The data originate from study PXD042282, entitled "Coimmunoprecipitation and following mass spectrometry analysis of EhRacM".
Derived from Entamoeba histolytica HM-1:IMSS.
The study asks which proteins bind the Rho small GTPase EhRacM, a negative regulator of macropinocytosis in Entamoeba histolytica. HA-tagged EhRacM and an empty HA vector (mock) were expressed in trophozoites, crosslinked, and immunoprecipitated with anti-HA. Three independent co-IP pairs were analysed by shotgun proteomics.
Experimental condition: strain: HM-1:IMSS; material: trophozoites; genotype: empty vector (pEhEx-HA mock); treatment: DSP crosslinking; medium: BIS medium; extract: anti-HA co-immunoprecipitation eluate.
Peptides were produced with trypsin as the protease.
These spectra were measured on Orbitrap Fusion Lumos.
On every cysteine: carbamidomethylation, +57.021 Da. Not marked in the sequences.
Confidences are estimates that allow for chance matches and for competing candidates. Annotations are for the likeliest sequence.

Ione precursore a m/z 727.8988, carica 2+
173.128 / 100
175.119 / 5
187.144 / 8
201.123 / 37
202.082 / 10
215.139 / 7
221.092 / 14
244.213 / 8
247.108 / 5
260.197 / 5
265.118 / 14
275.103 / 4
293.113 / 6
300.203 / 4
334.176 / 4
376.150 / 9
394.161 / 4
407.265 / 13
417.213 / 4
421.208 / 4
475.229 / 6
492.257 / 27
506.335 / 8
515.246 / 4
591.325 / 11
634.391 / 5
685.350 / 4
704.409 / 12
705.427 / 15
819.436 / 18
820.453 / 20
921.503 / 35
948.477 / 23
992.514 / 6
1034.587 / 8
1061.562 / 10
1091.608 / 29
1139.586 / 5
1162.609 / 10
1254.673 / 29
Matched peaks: 260.197 -> y2; 407.265 -> y3; 506.335 -> y4; 634.391 -> y5; 705.427 -> y6; 820.453 -> y7; 921.503 -> y8; 1034.587 -> y9; 1091.608 -> y10; 1254.673 -> y11; 201.123 -> b2; 421.208 -> b4; 173.128 -> a2; 187.144 -> int. LT-CO; 215.139 -> int. LT; 221.092 -> int. YG; 334.176 -> int. YGL
Call: TVYGLTDAQVFLK - very high, 99%
Mods: none
Precursor neutral mass: 1453.783 Da
Order taken from the database: T1-V2, L12-K13
Apparently also in the isolation window: EYTLEDIVPGYR, 2+, precursor 727.86. Ions: 175.119 -> y1; 293.113 -> b2; 394.161 -> b3; 492.257 -> y4; 591.325 -> y5; 704.409 -> y6; 819.436 -> y7; 948.477 -> y8; 1061.562 -> y9; 1162.609 -> y10